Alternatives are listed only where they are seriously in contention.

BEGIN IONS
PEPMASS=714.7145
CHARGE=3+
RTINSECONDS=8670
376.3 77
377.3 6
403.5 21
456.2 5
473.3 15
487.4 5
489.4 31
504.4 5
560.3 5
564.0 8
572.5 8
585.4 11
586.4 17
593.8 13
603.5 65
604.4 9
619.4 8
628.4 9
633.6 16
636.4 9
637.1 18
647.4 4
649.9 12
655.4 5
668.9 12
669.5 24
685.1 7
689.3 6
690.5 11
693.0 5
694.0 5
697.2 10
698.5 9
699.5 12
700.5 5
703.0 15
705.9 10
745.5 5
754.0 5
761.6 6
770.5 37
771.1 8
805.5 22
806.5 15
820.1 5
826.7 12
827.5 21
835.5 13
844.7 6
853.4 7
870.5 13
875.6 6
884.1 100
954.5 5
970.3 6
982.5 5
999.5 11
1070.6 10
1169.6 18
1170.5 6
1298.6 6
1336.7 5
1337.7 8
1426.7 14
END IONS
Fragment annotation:
376.3,y1
377.3,y1 iso1
456.2,b5-NH3
473.3,b5
487.4,y6^2
489.4,y2
572.5,y8^2
585.4,b11^2 or y3-H2O
586.4,y3-NH3
603.5,y3
604.4,y3 iso1
619.4,b6-NH3
636.4,b6
637.1,y9^2
649.9,b12^2
689.3,b7-H2O
698.5,y4-H2O
699.5,y4-NH3
700.5,y4-NH3 iso1
754.0,y11^2
770.5,b14^2
827.5,b15^2 or y5-NH3
835.5,y12^2
844.7,y5
853.4,b8-NH3
870.5,b8
884.1,b16^2
982.5,b9-NH3
999.5,b9
1070.6,b10
1169.6,b11
1170.5,b11 iso1
1298.6,b12
1426.7,b13
Candidate sequences:
- TTGNVYAYEAVEQLNIK(tmt)	99%
Precursor error: +0.4 ppm | Explained intensity: 68% | Bond coverage: 11 of 16 | Protein: RING-type E3 ubiquitin-protein ligase PPIL2 (PPIL2, Q13356) | Position in protein: 121-137 | Residues the ladder does not order: T1-V5, A7-Y8

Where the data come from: The sample material stems from Homo sapiens. Sample details: run type: fraction series; strain: Jurkat; material: cells; health: T-cell acute lymphoblastic leukemia cell line; time: 4 hours; tmt channels: vehicle (DMSO) x3, ALV1 1 µM, ALV2 1 µM; fraction: 23. The digest was prepared with trypsin. The instrument was Orbitrap Fusion Lumos, and the fragmentation method was CID. Low-resolution MS/MS; allow 0.5 m/z on fragment masses.